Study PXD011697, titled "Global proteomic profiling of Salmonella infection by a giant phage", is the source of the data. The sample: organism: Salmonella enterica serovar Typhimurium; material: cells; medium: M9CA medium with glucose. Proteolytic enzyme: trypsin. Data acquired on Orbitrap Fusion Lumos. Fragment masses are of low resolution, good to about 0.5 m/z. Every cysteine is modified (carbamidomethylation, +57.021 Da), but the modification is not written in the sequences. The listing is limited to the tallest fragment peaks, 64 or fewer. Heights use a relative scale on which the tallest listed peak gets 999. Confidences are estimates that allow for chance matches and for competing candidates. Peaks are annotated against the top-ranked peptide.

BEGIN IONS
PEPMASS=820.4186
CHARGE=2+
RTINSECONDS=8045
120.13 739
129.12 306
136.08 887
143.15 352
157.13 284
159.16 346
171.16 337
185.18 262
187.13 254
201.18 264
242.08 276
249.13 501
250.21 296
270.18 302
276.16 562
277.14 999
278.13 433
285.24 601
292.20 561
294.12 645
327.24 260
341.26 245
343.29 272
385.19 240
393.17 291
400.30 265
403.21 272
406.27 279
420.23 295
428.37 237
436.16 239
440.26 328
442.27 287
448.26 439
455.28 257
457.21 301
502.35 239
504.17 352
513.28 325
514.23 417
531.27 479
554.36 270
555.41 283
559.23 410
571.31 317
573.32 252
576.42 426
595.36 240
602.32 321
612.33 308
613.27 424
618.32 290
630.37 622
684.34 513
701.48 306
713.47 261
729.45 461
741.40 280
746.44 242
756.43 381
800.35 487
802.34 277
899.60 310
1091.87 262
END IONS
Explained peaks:
120.13 → imm F
136.08 → imm Y
159.16 → a2
187.13 → b2
270.18 → b3-H2O
276.16 → y2-H2O
294.12 → y2
385.19 → b4-H2O
403.21 → b4
457.21 → y3
571.31 → y4
612.33 → b6-H2O
613.27 → b6-NH3
630.37 → b6
684.34 → y5
729.45 → b7
741.40 → y6
800.35 → b8
899.60 → b9
Candidates, best first:
1) VSTDNIVAVGLNYQF (99%)
Modified residues: none
Molecular formula: C74H114N18O24
Calculated monoisotopic mass: 1638.8253 Da
Intensity explained: 35%
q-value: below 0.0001
Neutral mass: 1638.823 Da
Residues whose order the peaks leave open: V1-S2, T3-D4, N5-I6, Q14-F15